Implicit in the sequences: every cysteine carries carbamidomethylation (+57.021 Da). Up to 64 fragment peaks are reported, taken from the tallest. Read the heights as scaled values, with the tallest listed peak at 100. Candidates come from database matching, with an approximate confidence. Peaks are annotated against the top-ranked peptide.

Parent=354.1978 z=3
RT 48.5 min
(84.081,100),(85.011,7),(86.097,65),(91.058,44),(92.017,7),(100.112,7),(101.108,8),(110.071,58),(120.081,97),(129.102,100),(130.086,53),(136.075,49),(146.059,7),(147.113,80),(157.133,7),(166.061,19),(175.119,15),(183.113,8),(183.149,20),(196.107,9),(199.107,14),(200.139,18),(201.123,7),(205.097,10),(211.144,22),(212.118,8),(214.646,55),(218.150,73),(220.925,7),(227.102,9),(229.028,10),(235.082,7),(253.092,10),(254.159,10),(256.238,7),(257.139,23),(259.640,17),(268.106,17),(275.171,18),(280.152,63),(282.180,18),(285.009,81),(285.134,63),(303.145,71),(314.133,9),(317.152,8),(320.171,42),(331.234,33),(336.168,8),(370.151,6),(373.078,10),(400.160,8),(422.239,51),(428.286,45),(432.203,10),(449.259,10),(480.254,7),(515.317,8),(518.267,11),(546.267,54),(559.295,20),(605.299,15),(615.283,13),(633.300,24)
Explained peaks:
- imm. K-NH3, 84.081
- imm. L/I, 86.097
- imm. K, 101.108
- y1-H2O+, 129.102
- y1-NH3+, 130.086
- imm. Y, 136.075
- y1+, 147.113
- y2-H2O+, 200.139
- y2-NH3+, 201.123
- y4++, 214.646
- y2+, 218.150
- internal-PLA, 282.180
- b2-NH3+, 303.145
- internal-PES, 314.133
- b5++, 317.152
- b2+, 320.171
- y3+, 331.234
- y4+, 428.286
- y8++, 449.259
- y5+, 515.317
- a4+, 518.267
- b4+, 546.267
- a5+, 605.299
- b5-H2O+, 615.283
- b5+, 633.300
Sequence: YRPESPLAK (0.99)
Modifications: none; Elemental formula: C48H77N13O14; Backbone bonds with an ion: 7 of 8; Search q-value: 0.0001; Source protein: Large ribosomal subunit protein eL8 (RpL7A, P46223); Position in protein: 107-115; Protein's organism: Drosophila melanogaster; Observed mass: 1059.572 Da; Order not shown by the fragments: P3-E4

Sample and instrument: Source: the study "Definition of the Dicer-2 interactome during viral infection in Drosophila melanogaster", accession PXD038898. The sample comes from Drosophila melanogaster. The study maps in vivo protein partners of Dicer-2 in adult fruit flies by anti-GFP immunoprecipitation and mass spectrometry. Dicer-2 null flies complemented with wild-type, helicase-mutant or RNase III-mutant GFP::Dicer-2 were compared with control lines (wild-type and GFP-expressing) after mock (TRIS) or Drosophila C virus injection, in triplicate. Recorded for this sample: material: whole adult flies; extract: anti-GFP immunoprecipitate. Protein digestion was performed with trypsin. The peptides were measured on Q Exactive.